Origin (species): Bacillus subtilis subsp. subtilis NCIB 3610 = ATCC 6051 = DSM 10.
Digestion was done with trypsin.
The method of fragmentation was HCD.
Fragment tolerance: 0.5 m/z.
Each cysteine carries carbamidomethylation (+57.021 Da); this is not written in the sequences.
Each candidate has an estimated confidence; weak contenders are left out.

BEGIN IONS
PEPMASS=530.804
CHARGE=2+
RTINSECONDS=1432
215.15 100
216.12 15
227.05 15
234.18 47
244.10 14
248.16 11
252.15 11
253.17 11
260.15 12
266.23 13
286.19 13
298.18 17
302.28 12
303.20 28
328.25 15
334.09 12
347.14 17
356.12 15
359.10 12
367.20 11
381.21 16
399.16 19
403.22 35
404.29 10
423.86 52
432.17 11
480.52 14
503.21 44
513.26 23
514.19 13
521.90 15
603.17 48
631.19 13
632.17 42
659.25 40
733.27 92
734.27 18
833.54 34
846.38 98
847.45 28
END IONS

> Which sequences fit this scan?
TLLTEAEKR
Confidence: 0.99

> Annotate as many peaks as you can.
| m/z | ion |
|---|---|
| 303.20 | y2 |
| 432.17 | y3 |
| 503.21 | y4 |
| 252.15 | y4++ |
| 632.17 | y5 |
| 733.27 | y6 |
| 367.20 | y6++ |
| 846.38 | y7 |
| 423.86 | y7++ |
| 480.52 | y8++ |
| 215.15 | b2 |
| 328.25 | b3 |
| 286.19 | y2-NH3 |
| 521.90 | parent-H2O++ |
| 734.27 | y6 isotope |
| 847.45 | y7 isotope |